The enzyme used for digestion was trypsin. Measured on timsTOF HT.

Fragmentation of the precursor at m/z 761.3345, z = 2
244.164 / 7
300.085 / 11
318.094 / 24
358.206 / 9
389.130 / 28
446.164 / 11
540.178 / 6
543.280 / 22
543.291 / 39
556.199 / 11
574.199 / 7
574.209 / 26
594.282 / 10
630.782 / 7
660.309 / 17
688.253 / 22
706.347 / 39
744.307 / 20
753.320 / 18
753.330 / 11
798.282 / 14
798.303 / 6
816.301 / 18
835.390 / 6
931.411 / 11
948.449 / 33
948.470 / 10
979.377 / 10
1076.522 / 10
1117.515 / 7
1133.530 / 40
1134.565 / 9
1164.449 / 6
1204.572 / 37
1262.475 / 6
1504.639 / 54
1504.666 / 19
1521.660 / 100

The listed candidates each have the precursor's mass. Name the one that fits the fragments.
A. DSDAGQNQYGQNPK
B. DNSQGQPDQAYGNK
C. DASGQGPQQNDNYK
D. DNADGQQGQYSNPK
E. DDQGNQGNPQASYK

Option A. How many b and y ions does each candidate match? 16 for A, 0 for B, 0 for C, 3 for D and 0 for E.

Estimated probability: 99%
Assignments: 1521.660 precursor, 1133.530 y10, 543.291 y5, 706.347 y6, 1204.572 y11, 948.449 y8, 389.130 b4, 574.209 b6, 318.094 b3, 688.253 b7, 816.301 b8, 660.309 y12^2+, 300.085 b3-18, 556.199 b6-18, 931.411 y8-17, 979.377 b9, 594.282 y11-17^2+, 1076.522 y9, 358.206 y3, 244.164 y2, 798.303 b8-18, 1164.449 b11